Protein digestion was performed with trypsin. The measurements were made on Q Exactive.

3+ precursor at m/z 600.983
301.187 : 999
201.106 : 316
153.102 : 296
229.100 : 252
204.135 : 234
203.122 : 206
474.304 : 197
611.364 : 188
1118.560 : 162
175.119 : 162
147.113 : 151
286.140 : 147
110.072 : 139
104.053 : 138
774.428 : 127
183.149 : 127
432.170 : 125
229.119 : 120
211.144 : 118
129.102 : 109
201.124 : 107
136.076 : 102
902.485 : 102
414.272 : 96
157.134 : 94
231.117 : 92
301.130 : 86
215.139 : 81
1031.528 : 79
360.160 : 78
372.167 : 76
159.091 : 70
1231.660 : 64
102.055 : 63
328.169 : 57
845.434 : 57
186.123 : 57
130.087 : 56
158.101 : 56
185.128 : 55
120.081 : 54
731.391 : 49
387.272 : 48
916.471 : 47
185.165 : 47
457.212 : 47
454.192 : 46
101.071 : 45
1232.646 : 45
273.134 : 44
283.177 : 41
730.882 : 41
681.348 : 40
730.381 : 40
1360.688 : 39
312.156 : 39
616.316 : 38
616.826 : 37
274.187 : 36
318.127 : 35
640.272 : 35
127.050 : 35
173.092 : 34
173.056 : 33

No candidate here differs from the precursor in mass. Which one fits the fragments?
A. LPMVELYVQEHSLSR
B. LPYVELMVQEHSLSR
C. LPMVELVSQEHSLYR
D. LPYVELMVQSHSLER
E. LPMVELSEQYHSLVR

E = LPMVELSEQYHSLVR. Tally of matched b and y ions: 7 for A, 2 for B, 7 for C, 2 for D and 12 for E.

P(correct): 99%
Marked peaks:
- y4, 474.30
- y5, 611.36
- y9, 1118.56
- y1, 175.12
- immonium H, 110.07
- immonium M, 104.05
- y6, 774.43
- a2, 183.15
- b2, 211.14
- immonium Y, 136.08
- y7, 902.49
- y8, 1031.53
- internal MVE, 360.16
- immonium E, 102.06
- internal PMV, 328.17
- y3, 387.27
- internal PMVE, 457.21
- immonium Q, 101.07
- y12^2+ isotope, 730.88
- y12^2+, 730.38
- y11, 1360.69
- y2, 274.19